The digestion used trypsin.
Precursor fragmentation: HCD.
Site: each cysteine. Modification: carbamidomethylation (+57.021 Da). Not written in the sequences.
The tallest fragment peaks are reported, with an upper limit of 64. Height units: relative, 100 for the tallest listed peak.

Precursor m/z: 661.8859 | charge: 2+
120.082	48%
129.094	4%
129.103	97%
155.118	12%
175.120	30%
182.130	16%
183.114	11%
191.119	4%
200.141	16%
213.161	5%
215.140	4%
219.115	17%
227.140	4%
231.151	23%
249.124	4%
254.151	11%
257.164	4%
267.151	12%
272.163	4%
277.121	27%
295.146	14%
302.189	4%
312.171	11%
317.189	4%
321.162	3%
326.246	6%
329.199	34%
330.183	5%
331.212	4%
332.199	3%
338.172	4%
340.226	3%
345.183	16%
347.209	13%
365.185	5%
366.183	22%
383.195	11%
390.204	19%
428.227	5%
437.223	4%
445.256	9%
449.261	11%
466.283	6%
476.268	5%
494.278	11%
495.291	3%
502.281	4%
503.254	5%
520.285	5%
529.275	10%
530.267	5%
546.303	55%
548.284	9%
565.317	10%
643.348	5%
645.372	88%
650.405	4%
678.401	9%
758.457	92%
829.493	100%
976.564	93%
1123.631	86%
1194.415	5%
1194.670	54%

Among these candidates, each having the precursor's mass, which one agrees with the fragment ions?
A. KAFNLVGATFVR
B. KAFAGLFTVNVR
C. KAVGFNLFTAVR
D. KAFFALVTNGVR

Choice D, KAFFALVTNGVR.

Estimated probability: 99%
Fragment matches: 829.493 (y8), 976.564 (y9), 758.457 (y7), 645.372 (y6), 1123.631 (y10), 546.303 (y5), 1194.670 (y11), 120.082 (imm(F)), 329.199 (b3-H2O), 175.120 (y1), 366.183 (int AFF), 219.115 (int AF), 182.130 (b2-H2O), 200.141 (b2), 295.146 (int FF), 347.209 (b3), 267.151 (int FF-CO), 183.114 (b2-NH3), 494.278 (b4), 529.275 (y5-NH3), 565.317 (b5), 678.401 (b6), 445.256 (y4), 466.283 (a4), 330.183 (b3-NH3), 428.227 (y4-NH3), 476.268 (b4-H2O), 213.161 (int LV), 191.119 (int AF-CO), 437.223 (int AFFA), 257.164 (y2-NH3), 650.405 (a6), 331.212 (y3), 332.199 (int FAL)